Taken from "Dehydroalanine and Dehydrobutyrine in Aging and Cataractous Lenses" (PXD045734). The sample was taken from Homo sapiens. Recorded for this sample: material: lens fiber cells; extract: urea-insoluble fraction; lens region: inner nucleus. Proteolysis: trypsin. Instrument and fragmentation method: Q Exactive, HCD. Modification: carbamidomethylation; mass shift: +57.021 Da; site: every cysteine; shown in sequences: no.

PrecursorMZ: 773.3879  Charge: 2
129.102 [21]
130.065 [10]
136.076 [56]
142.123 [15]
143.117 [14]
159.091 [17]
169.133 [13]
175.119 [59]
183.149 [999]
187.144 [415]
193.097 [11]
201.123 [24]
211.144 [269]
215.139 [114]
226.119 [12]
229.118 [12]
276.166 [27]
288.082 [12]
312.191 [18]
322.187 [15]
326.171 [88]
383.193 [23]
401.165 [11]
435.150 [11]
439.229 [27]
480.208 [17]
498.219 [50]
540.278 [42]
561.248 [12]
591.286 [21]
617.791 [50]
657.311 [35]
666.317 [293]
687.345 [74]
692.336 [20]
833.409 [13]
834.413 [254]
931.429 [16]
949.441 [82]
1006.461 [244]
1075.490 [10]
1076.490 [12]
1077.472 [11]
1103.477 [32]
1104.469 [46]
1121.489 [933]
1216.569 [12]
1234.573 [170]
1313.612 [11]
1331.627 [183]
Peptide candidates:
* TIPIDGN(deam)FFTYTR (confidence 99%)
Molecular formula: C72H104N16O22 | Precursor mass error: +6.6 ppm | Explained intensity: 95% | Cleavages seen: 11 of 12 | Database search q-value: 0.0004 | Protein match: Aldehyde dehydrogenase 1A1 (ALDH1A1, P00352) | Residues: 144-156 | Taxon: Homo sapiens | Measured neutral mass: 1544.761 Da
Assigned peaks: 183.149 int. IP-CO, 1121.489 y9, 187.144 a2, 666.317 y11^2+, 211.144 int. IP, 834.413 y6, 1006.461 y8, 1331.627 y11, 1234.573 y10, 215.139 b2, 326.171 int. PID, 949.441 y7, 687.345 y5, 175.119 y1, 136.076 imm Y, 498.219 int. PIDGN(deam), 617.791 y10^2+, 1104.469 y9-NH3, 540.278 y4, 657.311 y11-H2O^2+, 1103.477 y9-H2O, 276.166 y2, 439.229 y3, 201.123 int. ID-CO, 383.193 int. PIDG, 312.191 b3, 931.429 y7-H2O, 1216.569 y10-H2O, 561.248 y9^2+, 229.118 int. ID, 288.082 int. DGN(deam), 401.165 int. IDGN(deam), 1313.612 y11-H2O, 435.150 int. DGN(deam)F